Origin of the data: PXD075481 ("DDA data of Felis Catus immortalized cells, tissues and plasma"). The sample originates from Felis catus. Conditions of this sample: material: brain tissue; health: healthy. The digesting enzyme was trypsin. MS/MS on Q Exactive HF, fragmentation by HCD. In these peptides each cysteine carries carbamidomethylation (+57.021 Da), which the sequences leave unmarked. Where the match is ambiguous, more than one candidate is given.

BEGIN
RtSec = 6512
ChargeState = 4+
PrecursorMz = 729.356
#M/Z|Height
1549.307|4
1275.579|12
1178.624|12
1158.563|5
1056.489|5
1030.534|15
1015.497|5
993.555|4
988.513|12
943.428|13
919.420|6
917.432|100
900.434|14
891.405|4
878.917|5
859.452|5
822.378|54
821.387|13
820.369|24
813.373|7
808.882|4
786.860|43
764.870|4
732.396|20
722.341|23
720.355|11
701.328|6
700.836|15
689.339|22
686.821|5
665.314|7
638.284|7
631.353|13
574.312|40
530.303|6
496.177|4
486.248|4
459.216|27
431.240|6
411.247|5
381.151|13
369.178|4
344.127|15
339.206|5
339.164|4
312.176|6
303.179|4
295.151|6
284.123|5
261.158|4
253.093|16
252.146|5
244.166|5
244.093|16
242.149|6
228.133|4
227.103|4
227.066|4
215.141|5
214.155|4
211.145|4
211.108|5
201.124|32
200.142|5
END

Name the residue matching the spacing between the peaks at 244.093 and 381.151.
That is a gap of 137.058, so it matches histidine (H) (residue mass 137.059).

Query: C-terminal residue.
R, that is, arginine.

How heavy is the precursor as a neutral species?
Using (m/z − 1.00728) × 4, the mass is 2913.395 Da.

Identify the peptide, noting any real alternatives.
* DQHDTFFLRDPAEALQLPMDYVHR (0.99)

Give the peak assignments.
y(7) 917.432, b(14)++ 822.378, b(13)++ 786.860, y(4) 574.312, y(7)++ 459.216, y(6) 820.369, b(12)++ 722.341, y(5) 689.339, b(2) 244.093, HD internal 253.093, y(8) 1030.534, PMD internal 344.127, b(3) 381.151, b(10) 1275.579, b(10)++ 638.284, b(14)-H2O++ 813.373, y(2)-NH3 295.151, LQ internal 242.149, y(2) 312.176, b(11)++ 686.821, y(3) 411.247, DPA internal 284.123, QLP internal 339.206, y(9) 1158.563, b(15)++ 878.917, b(4) 496.177, LQ-CO internal 214.155, b(2)-NH3 227.066, PAEA internal 369.178, LP internal 211.145, FL internal 261.158

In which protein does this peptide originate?
Phenylalanine--tRNA ligase alpha subunit (FARSA, A0ABI8ARW3), residues 272 to 295.

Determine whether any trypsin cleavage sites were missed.
Missed cleavages: 1; C-terminal to R9.